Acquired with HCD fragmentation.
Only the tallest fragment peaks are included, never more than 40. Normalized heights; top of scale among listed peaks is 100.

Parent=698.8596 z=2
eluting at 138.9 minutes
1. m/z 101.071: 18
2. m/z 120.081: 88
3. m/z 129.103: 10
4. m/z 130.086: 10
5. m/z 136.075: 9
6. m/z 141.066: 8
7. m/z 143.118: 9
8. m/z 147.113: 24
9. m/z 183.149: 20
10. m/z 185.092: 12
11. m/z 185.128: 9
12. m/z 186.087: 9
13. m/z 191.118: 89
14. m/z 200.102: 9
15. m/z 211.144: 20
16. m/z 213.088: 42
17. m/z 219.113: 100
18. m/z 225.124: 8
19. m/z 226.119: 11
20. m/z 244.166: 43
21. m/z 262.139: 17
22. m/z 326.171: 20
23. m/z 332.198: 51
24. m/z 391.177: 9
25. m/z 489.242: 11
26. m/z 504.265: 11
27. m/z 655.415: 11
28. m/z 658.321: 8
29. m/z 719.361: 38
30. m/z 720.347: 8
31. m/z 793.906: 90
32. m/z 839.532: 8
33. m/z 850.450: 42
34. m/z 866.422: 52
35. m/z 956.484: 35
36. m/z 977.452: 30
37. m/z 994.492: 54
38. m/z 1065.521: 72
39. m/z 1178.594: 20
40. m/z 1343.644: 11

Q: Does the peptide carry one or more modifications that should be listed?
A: No, none to report.

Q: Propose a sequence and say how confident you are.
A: AFLAQFSQLEDK - 99%

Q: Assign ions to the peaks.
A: 147.11 -> y(1) +K; 262.14 -> y(2) +D; 391.18 -> y(3) +E; 504.27 -> y(4) +L; 719.36 -> y(6) +SQ; 866.42 -> y(7) +F; 994.49 -> y(8) +Q; 1065.52 -> y(9) +A; 1178.59 -> y(10) +L; 219.11 -> b(2) +AF; 332.20 -> b(3) +L; 129.10 -> y(1)-H2O; 130.09 -> y(1)-NH3; 977.45 -> y(8)-NH3; 191.12 -> a(2); 185.13 -> int LA; 200.10 -> int AQ; 101.07 -> immonium Q; 120.08 -> immonium F

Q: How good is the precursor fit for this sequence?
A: The error is +0.9 ppm, given a calculated m/z of 698.8590.

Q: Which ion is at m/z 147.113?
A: You are looking at y(1) at m/z 147.113, which corresponds to the last residue (K), charge 1+.